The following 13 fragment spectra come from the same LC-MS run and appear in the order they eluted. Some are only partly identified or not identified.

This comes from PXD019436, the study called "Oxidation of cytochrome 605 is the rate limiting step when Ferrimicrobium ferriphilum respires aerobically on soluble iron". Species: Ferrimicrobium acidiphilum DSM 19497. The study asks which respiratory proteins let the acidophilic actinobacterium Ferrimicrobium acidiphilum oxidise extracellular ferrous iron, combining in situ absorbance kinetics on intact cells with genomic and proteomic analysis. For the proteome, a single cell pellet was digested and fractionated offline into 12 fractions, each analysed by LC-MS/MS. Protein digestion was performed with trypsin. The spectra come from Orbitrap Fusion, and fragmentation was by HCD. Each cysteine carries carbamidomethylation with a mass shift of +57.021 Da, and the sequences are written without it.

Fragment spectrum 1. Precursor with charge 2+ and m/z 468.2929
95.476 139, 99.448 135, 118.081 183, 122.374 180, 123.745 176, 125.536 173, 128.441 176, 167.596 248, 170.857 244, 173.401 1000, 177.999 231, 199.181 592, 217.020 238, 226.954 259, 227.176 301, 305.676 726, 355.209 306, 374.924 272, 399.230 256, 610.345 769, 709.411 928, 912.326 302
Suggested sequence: LIVHQLGR - 90%
Modifications: none; Calculated mass: 934.5712 Da
Assigned peaks:
610.345,y5
305.676,y5++
709.411,y6
355.209,y6++
227.176,b2
199.181,a2

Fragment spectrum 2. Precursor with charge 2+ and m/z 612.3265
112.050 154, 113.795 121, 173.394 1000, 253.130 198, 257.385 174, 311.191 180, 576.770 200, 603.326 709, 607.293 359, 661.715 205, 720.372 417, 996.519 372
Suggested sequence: QVYLLSTM[Oxidation]PR - 90%
Modifications: oxidation on M8; Calculated mass: 1222.6380 Da
Assigned peaks:
607.293,y5
720.372,y6
996.519,y8
603.326,parent-H2O++

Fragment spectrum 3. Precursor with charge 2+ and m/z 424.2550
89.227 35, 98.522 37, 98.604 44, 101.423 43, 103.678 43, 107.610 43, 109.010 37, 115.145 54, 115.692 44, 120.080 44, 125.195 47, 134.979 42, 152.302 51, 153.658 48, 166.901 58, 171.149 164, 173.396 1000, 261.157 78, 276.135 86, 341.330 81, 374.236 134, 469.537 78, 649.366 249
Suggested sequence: unidentified

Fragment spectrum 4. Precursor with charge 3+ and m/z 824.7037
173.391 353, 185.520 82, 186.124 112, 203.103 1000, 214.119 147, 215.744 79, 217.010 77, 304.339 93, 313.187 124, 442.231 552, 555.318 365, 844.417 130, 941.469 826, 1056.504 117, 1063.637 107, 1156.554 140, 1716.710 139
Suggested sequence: not identified

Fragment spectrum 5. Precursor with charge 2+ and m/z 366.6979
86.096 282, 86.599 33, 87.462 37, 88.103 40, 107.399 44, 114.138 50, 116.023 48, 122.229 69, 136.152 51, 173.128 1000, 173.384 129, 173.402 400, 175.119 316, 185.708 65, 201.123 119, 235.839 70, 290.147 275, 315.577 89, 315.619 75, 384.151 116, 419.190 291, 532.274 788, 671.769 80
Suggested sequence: LSNAEAK - 45%
Assigned peaks:
532.274,y5
201.123,b2
173.128,a2
86.096,immonium L/I

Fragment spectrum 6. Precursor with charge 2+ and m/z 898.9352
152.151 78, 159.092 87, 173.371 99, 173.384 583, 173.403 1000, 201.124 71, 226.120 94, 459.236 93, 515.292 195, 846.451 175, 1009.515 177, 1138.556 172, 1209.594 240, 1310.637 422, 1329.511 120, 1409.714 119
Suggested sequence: GSGWVTAEYAM[Oxidation]LPAATR - 90%
Modifications: oxidation on M11; Calculated mass: 1795.8563 Da
Assigned peaks:
515.292,y5
846.451,y8
1009.515,y9
1138.556,y10
1209.594,y11
1310.637,y12
1409.714,y13
201.124,VT internal
159.092,immonium W

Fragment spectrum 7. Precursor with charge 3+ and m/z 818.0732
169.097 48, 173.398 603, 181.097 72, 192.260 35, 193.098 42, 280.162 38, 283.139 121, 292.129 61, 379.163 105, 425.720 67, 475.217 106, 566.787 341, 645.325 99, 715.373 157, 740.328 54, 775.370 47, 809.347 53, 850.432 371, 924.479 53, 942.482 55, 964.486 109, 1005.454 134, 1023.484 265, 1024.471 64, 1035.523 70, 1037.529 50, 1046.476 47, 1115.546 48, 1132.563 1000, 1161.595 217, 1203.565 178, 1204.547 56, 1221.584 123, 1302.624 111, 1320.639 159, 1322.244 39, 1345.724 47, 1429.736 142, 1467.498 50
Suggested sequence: GYGTPTYSPVPTVPANPFADSVSK - 90%
Modifications: none; Calculated mass: 2451.1958 Da
Assigned peaks:
850.432,y8
425.720,y8++
964.486,y9
1035.523,y10
1132.563,y11
566.787,y11++
1429.736,y14
715.373,y14++
1037.529,y20++
379.163,b4
740.328,b7
1023.484,b10
1221.584,b12
1320.639,b13
1115.546,y11-NH3
809.347,b8-H2O
1203.565,b12-H2O
193.098,a2
169.097,PA internal
283.139,PAN internal
645.325,PTYSPV internal

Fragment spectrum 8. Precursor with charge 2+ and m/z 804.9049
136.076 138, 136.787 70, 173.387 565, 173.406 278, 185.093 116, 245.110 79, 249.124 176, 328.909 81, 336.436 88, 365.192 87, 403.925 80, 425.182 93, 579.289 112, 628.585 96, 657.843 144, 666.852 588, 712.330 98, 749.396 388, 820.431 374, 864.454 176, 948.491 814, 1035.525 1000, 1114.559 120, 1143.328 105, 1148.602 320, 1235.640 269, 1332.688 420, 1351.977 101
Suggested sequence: EFPSLSGAAGLSYGPR - 99%
Modifications: none; Calculated mass: 1607.7944 Da
Assigned peaks:
579.289,y5
749.396,y7
820.431,y8
948.491,y10
1035.525,y11
1148.602,y12
1235.640,y13
1332.688,y14
666.852,y14++
657.843,y14-H2O++
249.124,a2
185.093,PS internal
136.076,immonium Y

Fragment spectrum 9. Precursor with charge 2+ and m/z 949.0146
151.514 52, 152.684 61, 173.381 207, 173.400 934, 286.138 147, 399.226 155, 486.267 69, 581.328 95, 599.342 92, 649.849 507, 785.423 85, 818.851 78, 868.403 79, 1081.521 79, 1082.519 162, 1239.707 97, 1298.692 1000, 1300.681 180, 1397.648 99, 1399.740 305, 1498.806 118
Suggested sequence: DGIIVTPPLSAGCLAGVTR - 60%
Assigned peaks:
1298.692,y13
649.849,y13++
1399.740,y14
1498.806,y15
286.138,b3
399.226,b4
599.342,b6
486.267,y5-NH3
581.328,b6-H2O

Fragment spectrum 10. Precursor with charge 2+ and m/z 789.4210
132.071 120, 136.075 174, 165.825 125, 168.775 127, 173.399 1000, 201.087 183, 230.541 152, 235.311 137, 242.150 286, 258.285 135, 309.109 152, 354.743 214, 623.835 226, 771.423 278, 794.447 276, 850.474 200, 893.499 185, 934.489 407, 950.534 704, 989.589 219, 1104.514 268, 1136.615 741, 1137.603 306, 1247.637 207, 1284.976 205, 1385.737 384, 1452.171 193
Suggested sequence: EALQWGVQTYAALK - 90%
Modifications: none; Calculated mass: 1576.8249 Da
Assigned peaks:
794.447,y7
893.499,y8
950.534,y9
1136.615,y10
201.087,b2
1247.637,y11-NH3
623.835,y11-H2O++
136.075,immonium Y

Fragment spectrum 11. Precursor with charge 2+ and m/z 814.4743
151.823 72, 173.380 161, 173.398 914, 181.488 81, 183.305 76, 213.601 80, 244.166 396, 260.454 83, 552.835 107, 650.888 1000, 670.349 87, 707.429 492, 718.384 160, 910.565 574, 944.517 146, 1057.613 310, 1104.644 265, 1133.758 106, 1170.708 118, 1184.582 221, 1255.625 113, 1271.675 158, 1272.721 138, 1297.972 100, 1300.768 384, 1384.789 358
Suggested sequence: VDIPVGHPITIELPK - 90%
Modifications: none; Calculated mass: 1626.9345 Da
Assigned peaks:
244.166,y2
910.565,y8
1104.644,y10
1300.768,y12
650.888,y12++
707.429,y13++
718.384,b7
1384.789,b13

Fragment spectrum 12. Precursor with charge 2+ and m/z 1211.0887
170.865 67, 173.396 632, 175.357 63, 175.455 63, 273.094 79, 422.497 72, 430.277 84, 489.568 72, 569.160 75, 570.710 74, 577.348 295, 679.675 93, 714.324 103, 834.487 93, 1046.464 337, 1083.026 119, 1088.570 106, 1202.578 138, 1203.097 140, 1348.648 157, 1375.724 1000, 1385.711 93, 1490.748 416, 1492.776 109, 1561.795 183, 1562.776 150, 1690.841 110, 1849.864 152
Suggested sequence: GTVGGSLCQADPSEDLSAVFAALR - 90%
Modifications: only the fixed ones; Calculated mass: 2420.1642 Da
Assigned peaks:
430.277,y4
577.348,y5
834.487,y8
1375.724,y13
1490.748,y14
1561.795,y15
1849.864,y17
1046.464,b11
714.324,b8-H2O
1202.578,parent-NH3++

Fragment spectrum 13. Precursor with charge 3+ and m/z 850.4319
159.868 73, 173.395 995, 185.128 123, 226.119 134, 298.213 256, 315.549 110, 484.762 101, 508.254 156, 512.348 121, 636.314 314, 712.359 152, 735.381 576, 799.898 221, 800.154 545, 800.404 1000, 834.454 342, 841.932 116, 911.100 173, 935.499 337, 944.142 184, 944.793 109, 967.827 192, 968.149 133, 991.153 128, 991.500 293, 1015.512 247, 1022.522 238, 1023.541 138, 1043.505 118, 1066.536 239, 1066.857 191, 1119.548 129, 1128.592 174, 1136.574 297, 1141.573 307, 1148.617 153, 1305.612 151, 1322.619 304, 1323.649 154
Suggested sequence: ALLLTGEEMGLVDANSTVVQDAFR - 99%
Modifications: none; Calculated mass: 2548.2843 Da
Assigned peaks:
508.254,y4
636.314,y5
735.381,y6
834.454,y7
935.499,y8
1022.522,y9
1136.574,y10
1322.619,y12
185.128,b2
298.213,b3
512.348,b5
1015.512,b10
1128.592,b11
1119.548,y10-NH3
1305.612,y12-NH3